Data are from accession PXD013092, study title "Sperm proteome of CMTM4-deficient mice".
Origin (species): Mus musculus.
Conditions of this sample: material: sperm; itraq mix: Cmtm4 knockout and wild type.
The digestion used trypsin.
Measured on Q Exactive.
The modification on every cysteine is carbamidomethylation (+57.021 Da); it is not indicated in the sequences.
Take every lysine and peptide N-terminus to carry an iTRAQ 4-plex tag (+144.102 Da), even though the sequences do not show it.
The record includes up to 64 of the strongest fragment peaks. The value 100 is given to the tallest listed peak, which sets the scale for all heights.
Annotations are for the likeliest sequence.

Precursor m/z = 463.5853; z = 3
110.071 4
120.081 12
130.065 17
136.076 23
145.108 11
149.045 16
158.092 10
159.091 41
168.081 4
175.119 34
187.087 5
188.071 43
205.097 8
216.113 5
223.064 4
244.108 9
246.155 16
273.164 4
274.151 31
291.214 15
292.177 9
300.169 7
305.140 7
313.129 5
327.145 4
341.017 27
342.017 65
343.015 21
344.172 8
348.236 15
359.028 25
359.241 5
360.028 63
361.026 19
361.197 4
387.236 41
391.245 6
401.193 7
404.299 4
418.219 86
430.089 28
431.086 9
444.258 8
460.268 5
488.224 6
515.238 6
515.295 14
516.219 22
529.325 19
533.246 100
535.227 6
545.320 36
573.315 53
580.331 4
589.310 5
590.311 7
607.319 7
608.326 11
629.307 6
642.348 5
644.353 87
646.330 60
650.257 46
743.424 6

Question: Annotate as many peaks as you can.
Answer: y1 +R 175.119, y2 +W 361.197, y3 +G 418.219, y4 +N[Deamidated] 533.246, y5 +L 646.330, b1 +E 274.151, b2 +L 387.236, b3 +W 573.315, b4 +A 644.353, b5 +V 743.424, y1-NH3 158.092, y2-NH3 344.172, y3-NH3 401.193, y4-H2O 515.238, y4-NH3 516.219, y5-NH3 629.307, a1 246.155, a2 359.241, a3 545.320, internal GW-CO 216.113, internal GW 244.108, internal LW 300.169, W immonium 159.091, intact tag 145.108

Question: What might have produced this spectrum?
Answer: ELWAVLN[Deamidated]GWR
Match probability: 99%

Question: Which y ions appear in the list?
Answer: y1, y2, y3, y4 and y5.

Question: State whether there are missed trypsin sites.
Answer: Zero missed sites.

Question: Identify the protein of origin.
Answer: Sorcin (Sri, Q6P069), residues 97 to 106.

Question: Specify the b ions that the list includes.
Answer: b1, b2, b3, b4 and b5.